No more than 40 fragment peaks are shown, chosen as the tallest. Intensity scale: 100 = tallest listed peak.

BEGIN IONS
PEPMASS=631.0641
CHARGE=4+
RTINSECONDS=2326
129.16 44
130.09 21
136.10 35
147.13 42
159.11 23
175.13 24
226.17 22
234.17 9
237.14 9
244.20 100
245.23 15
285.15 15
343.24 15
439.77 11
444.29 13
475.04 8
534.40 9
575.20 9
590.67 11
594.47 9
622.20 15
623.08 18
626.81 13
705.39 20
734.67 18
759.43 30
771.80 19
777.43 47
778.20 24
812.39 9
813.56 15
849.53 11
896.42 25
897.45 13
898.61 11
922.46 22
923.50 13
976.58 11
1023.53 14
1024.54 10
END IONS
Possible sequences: {"SSQQASHVAPKETFTYEWTVPK": 0.99}
Modifications: none
Elemental formula: C114H169N29O36
Calculated mass: 2520.2285 Da
Precursor mass error: -0.5 ppm
Share of listed intensity explained: 62%
Cleavages seen: 10 of 21
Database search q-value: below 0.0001
Fragment matches:
ion	m/z
y1-18	129.16
imm(Y)	136.10
y1	147.13
imm(W)	159.11
b2	175.13
y2-18	226.17
y2	244.20
b3-18	285.15
y3	343.24
y4	444.29
parent-18^4	626.81
y6	759.43
y21^3	812.39
y13^2	813.56
b9	896.42
b9 13C	897.45
y7	922.46
y7 13C	923.50
y8	1023.53
y8 13C	1024.54

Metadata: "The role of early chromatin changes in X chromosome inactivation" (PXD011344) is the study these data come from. Organism: Mus musculus. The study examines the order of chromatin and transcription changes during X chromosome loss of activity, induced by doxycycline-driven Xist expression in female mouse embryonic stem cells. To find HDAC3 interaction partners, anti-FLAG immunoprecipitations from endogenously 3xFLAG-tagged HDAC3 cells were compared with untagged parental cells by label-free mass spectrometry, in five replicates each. The sample: strain: TX1072 female embryonic stem cell line or derived clone; material: embryonic stem cell nuclear extract; extract: anti-FLAG immunoprecipitation, on-bead digest. The sample was digested using trypsin. Instrument: Orbitrap Fusion (fragmentation by HCD). MS2 resolution: low (0.5 m/z tolerance).